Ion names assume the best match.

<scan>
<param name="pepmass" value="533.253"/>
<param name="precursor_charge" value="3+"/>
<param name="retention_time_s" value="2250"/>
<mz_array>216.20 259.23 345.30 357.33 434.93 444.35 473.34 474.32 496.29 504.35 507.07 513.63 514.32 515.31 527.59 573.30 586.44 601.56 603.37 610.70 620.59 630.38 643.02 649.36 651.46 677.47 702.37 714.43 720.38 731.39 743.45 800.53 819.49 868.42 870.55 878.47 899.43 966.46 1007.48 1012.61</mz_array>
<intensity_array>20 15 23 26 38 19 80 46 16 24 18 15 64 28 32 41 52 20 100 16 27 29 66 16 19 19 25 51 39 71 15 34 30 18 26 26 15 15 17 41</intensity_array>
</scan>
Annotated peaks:
345.30  y3
474.32  y4
603.37  y5
731.39  y6
878.47  y7
513.63  y8^2
216.20  b2
444.35  b4
573.30  b5
720.38  b6
357.33  y6-H2O^2
504.35  y8-H2O^2
702.37  b6-H2O
527.59  precursor-H2O^3
Matches:
1. SQIDEFFQEELGR | 0.99
Modified residues: none; Theoretical neutral mass: 1596.7420 Da; Matched intensity: 39%; Bond coverage: 8 of 12; Observed mass: 1596.737 Da; Residues the ladder does not order: S1-Q2, I3-D4, L11-R13

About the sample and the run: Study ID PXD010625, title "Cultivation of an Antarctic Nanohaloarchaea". Sample conditions: run type: fraction series; organism: Candidatus Nanohaloarchaeum antarcticus with Halorubrum lacusprofundi (enrichment co-culture); material: cells (whole cell protein extract); extract: SDS-PAGE gel slice, in-gel trypsin digest; fraction: gel slice below 52 kDa. The proteins underwent trypsin digestion. MS instrument: Orbitrap Fusion Lumos. MS2 resolution: low (0.5 m/z tolerance).